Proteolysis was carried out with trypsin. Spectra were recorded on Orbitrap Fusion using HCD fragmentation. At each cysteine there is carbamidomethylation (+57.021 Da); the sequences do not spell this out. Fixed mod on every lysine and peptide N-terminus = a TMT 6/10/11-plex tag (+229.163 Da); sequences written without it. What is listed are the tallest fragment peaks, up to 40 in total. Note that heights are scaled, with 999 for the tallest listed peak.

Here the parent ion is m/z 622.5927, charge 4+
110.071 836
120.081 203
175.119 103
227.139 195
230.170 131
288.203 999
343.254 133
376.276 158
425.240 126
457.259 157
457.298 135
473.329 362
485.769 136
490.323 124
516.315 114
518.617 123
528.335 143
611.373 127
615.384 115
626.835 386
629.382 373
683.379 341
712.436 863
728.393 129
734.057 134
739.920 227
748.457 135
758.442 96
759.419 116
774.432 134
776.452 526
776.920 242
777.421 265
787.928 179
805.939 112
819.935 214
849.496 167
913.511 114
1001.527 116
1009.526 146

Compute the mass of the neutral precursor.
The neutral mass is 2486.342 Da, from (m/z − 1.00728) × 4.

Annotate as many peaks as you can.
175.119: y1 +R, 288.203: y2 +L, 516.315: y4 +LD, 615.384: y5 +V, 712.436: y6 +P, 849.496: y7 +H, 1009.526: y8 +C, 759.419: y13^2+, 787.928: y14^2+ +G, 457.298: b3 +GGL, 528.335: b4 +A, 629.382: b5 +T, 776.452: b6 +F, 913.511: b7 +H, 457.259: b7^2+, 485.769: b8^2+ +G, 626.835: b11^2+ +PGQ, 683.379: b12^2+ +L, 739.920: b13^2+ +L, 819.935: b14^2+ +C, 734.057: b19^3+, 611.373: b5-H2O, 758.442: b6-H2O, 748.457: a6, 425.240: int. PVLD, 110.071: immonium H, 120.081: immonium F, 230.170: cleaved tag

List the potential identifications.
{"GGLATFHGPGQLLCHPVLDLR": "almost certain, 99%"}

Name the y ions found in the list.
y1, y2, y4, y5, y6, y7, y8, y13 and y14.

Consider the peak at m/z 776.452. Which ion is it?
Peak at m/z 776.452, assigned b6: the first 6 residues (GGLATF), charge 1+.

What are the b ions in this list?
b3, b4, b5, b6, b7, b8, b11, b12, b13, b14 and b19.